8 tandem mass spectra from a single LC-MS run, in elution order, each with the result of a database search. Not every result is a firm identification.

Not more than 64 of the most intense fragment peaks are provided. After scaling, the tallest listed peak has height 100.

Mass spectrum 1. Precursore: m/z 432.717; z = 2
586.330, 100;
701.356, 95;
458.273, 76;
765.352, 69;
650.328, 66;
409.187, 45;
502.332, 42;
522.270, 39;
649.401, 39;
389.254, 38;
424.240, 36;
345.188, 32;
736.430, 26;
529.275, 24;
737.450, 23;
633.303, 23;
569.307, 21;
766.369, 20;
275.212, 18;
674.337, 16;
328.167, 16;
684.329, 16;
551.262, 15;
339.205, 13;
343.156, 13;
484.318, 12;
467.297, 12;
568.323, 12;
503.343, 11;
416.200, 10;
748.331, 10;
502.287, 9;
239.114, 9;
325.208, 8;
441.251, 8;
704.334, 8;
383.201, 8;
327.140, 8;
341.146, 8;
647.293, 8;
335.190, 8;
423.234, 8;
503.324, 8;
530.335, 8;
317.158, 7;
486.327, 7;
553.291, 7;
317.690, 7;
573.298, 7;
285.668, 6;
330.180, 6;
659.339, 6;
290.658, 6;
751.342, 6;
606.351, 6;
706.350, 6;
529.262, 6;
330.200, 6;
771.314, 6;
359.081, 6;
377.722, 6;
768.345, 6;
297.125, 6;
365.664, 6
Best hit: VDQLSM(ox)R - confident, 98%
Chemical formula: C34H61N11O13S | Peptide ends: one end was not made by the enzyme | Stretches of unproven order: S5-R7
Fragment annotation: 409.19 y3, 522.27 y4, 650.33 y5, 765.35 y6, 343.16 b3, 345.19 y3-CH4SO, 458.27 y4-CH4SO, 586.33 y5-CH4SO, 633.30 y5-NH3, 317.16 y5-NH3^2, 701.36 y6-CH4SO, 748.33 y6-NH3

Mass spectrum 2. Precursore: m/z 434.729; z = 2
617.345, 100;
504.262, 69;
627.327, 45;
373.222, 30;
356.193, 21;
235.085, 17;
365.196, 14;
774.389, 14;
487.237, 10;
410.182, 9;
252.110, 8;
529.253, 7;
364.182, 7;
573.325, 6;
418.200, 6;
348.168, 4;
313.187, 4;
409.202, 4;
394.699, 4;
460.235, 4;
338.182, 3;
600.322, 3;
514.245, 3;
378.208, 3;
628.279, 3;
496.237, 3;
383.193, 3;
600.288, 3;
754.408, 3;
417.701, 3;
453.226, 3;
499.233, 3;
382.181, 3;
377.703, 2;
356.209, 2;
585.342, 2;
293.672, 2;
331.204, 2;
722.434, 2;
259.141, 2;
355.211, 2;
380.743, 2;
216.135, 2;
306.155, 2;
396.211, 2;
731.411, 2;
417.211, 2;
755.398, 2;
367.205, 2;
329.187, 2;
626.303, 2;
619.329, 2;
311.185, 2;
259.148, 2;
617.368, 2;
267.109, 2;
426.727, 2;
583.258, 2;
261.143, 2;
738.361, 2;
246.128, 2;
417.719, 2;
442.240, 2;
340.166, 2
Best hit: NHLMPTR - probable, 95%
Chemical formula: C36H61N13O10S | Peptide ends: one end was not made by the enzyme | Stretches of unproven order: P5-R7
Fragment annotation: 373.22 y3, 504.26 y4, 617.35 y5, 754.41 y6, 377.70 y6^2, 252.11 b2, 365.20 b3, 496.24 b4, 259.14 y2-NH3, 355.21 y3-H2O, 356.19 y3-NH3, 487.24 y4-NH3, 600.32 y5-NH3, 235.09 b2-NH3, 348.17 b3-NH3

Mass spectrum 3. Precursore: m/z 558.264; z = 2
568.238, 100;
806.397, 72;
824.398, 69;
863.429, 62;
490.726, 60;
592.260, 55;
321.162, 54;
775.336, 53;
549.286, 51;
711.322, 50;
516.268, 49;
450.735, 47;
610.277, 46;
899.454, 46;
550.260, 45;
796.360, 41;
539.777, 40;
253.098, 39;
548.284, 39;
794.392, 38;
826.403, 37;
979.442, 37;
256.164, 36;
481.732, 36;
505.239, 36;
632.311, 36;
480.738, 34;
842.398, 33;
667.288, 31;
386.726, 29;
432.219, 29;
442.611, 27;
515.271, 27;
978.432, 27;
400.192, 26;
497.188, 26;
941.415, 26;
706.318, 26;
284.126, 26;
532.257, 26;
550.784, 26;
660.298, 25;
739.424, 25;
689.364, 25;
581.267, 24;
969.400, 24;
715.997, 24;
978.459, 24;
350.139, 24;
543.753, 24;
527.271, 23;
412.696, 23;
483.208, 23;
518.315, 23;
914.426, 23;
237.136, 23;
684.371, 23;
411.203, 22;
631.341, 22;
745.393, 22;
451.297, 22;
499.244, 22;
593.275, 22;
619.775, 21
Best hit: HDSVELNC(pam)K - probable, 95%
Chemical formula: C45H74N14O17S | Peptide ends: one end was not made by the enzyme | Stretches of unproven order: S3-E5, L6-N7
Fragment annotation: 321.16 y2, 548.28 y4, 863.43 y7, 432.22 y7^2, 978.46 y8, 253.10 b2, 568.24 b5, 969.40 b8, 660.30 y5-NH3, 941.42 a8

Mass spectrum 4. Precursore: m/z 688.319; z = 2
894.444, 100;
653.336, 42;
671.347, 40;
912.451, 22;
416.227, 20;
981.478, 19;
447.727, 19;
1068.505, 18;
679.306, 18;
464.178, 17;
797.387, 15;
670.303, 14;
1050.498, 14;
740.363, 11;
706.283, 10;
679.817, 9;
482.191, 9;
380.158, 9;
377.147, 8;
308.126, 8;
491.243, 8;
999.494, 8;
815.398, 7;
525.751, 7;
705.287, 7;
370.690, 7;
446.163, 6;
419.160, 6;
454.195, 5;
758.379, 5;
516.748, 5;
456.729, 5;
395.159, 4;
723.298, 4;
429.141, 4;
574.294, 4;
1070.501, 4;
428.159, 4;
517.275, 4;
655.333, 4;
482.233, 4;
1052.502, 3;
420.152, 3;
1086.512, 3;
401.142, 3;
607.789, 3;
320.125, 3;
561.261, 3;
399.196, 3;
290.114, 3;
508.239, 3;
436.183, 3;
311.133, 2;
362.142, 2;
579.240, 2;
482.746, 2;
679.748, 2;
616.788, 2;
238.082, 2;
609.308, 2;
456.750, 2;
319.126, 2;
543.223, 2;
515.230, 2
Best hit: unidentified

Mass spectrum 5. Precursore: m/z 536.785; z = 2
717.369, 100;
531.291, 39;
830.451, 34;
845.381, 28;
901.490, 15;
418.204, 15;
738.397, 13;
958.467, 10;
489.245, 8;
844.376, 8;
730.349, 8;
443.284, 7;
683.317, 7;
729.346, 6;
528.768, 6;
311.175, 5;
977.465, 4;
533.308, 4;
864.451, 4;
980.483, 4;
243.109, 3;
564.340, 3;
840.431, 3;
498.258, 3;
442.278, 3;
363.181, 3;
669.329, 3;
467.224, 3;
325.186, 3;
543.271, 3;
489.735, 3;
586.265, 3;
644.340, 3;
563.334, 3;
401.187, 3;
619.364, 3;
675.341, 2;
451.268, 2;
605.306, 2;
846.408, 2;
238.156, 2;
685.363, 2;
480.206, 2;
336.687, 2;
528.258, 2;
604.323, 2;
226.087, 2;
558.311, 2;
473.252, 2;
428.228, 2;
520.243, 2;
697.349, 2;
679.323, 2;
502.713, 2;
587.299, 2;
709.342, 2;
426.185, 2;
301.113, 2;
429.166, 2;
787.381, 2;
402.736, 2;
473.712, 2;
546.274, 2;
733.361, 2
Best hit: GNALWLNER - confident, 99%
Chemical formula: C47H73N15O14 | Peptide ends: one end was not made by the enzyme | Stretches of unproven order: G1-N2, N7-R9
Fragment annotation: 418.20 y3, 531.29 y4, 717.37 y5, 830.45 y6, 901.49 y7, 243.11 b3

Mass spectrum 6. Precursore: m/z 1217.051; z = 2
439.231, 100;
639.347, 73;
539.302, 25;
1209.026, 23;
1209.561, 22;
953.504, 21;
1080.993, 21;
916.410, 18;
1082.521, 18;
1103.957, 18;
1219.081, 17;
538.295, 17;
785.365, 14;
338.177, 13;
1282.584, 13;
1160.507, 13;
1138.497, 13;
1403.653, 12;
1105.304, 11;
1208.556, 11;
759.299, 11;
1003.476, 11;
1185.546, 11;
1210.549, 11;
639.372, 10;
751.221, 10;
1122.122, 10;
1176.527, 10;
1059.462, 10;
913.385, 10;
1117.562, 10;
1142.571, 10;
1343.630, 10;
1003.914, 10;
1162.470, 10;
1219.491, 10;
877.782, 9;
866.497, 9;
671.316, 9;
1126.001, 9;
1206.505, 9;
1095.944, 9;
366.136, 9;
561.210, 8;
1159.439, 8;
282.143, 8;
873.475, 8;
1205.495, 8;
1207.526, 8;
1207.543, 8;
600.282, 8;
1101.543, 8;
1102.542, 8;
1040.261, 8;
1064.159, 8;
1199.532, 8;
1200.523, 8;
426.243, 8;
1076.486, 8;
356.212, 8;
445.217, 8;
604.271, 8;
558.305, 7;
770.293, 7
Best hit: LIEAEDNMN(deam)C(pam)QM(ox)SNITVTYR - possible, 45%; alternatively LIEAEDNMNC(pam)QM(ox)SNITVTYR via the M+1 peak - unlikely, 30%; alternatively LIEAEDNMNC(pam)Q(deam)M(ox)SNITVTYR - unlikely, 15%
Fragment annotation, assuming the first: 338.18 y2, 439.23 y3, 538.30 y4, 639.35 y5, 953.50 y8, 1003.91 y16^2, 1103.96 y18^2, 1160.51 y19^2, 356.21 b3, 671.32 b6, 785.37 b7, 916.41 b8, 1205.50 b10, 1082.52 y9-H2O, 1206.51 b10 13C

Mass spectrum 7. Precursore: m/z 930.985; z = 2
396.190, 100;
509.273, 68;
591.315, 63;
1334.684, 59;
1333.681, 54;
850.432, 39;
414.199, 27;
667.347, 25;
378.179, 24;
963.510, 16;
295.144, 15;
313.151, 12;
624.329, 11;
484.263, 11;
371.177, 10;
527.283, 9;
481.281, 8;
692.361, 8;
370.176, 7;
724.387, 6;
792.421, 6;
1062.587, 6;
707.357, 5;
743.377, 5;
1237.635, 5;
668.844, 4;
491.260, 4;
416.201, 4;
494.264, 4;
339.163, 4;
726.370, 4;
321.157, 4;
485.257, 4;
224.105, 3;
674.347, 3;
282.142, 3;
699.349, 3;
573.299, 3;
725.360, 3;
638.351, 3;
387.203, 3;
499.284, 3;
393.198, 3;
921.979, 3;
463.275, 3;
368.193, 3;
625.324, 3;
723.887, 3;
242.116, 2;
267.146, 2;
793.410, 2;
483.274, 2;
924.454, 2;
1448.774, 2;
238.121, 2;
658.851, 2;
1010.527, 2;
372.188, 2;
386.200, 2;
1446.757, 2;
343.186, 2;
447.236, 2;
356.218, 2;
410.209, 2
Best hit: unassigned

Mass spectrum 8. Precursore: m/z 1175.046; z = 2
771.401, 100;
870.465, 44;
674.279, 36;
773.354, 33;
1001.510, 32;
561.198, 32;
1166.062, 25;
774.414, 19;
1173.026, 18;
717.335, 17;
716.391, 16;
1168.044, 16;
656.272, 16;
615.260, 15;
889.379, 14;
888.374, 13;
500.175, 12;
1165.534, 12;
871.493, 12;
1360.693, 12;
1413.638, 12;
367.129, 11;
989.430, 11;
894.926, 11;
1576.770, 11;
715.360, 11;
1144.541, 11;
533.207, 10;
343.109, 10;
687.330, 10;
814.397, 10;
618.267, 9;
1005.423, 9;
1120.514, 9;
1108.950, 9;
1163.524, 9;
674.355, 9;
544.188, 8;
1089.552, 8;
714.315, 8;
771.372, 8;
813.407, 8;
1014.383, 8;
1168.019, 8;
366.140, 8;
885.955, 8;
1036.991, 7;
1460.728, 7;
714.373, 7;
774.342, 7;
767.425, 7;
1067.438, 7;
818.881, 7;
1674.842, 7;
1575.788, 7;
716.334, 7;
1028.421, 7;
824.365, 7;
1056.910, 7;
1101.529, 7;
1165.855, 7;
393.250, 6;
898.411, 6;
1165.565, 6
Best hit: EGC(pam)EAIVDTGTSLMVGPVDEVR via the M+1 peak - possible, 40%
Fragment annotation: 714.37 y6, 771.40 y7, 870.47 y8, 1001.51 y9, 1460.73 y14, 1575.79 y15, 1674.84 y16, 561.20 b5, 674.28 b6, 773.35 b7, 888.37 b8, 989.43 b9, 885.96 y17-NH3^2, 1101.53 y21-NH3^2, 343.11 b3-H2O, 656.27 b6-H2O, 1028.42 b10-H2O, 533.21 a5, 1165.57 prec-H2O^2, 1166.06 prec-NH3^2, 889.38 b8 13C

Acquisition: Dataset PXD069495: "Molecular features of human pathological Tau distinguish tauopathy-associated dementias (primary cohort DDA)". Taxon: Homo sapiens. Recorded for this sample: material: cerebral cortex; clinical group: Alzheimer disease; extract: sarkosyl-insoluble fraction. Cleavage enzyme: trypsin. Spectrometer: timsTOF Pro.